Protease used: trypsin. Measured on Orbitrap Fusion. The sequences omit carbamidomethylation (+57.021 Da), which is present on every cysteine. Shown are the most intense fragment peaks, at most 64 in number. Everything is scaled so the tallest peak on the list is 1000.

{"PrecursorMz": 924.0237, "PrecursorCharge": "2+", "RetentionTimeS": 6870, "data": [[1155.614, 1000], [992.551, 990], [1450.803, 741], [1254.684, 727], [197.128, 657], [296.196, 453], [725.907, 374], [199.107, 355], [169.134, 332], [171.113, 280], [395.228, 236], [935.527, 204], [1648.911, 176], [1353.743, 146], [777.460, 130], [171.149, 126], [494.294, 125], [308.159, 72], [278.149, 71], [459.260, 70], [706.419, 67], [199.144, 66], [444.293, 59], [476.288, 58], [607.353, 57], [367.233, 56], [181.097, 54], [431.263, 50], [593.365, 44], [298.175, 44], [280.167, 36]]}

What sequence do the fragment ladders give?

The precursor is at m/z 924.0237, its charge is 2+, and its neutral mass is 1846.033 Da.

y-ion ladder, read starting at the C-terminus, from H2O plus a proton (19.018):
y? 444.293: +425.275 = a stretch of undetermined residues
y? 607.353: +163.060 = Y
y? 706.419: +99.066 = V
y? 777.460: +71.041 = A
y? 935.527: +158.067 = a gap (could be A + S, or G + T, in either order)
y? 992.551: +57.024 = G
y? 1155.614: +163.063 = Y
y? 1254.684: +99.070 = V
y? 1353.743: +99.059 = V
y? 1450.803: +97.060 = P
y? 1648.911: +198.108 = a gap (could be P + T, in either order)
From the last y ion to the intact peptide (MH+): 198.13 = maybe V + V

From the N-terminus, the b series, with one proton (1.007) as its origin:
b2 199.144: +198.137 = maybe V + V
b3 296.196: +97.052 = P
b5 494.294: +198.098 = a gap (could be P + T, in either order)
b6 593.365: +99.071 = V

Joining the ladders at b 296.196 and y 1450.803: 101.05 = T

Combined: [198.137 Da]PTPVVYG[158.067 Da]AVY[425.275 Da]. These steps give only the mass of each gap.

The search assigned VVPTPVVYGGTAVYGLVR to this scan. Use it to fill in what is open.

VV weighs 198.137, for the gap of 198.137.
GT weighs 158.069, for the gap of 158.067.
GLVR weighs 425.275, for the gap of 425.275.
Peptide mass: 1846.035 Da (calculated).

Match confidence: 0.99
Fragment ions:
1155.614,y11
992.551,y10
1450.803,y14
1254.684,y12
197.128,int(VP)
296.196,b3
725.907,y14 2+
199.107,int(PT)
169.134,int(VP-CO)
171.113,int(AV)
395.228,int(VPTP)
935.527,y9
1648.911,y16
1353.743,y13
777.460,y7
171.149,a2
494.294,b5
459.260,y9-H2O 2+
706.419,y6
199.144,b2
444.293,y4
476.288,b5-H2O
607.353,y5
181.097,int(PT-H2O)
593.365,b6
298.175,int(VPT)
280.167,int(VPT-H2O)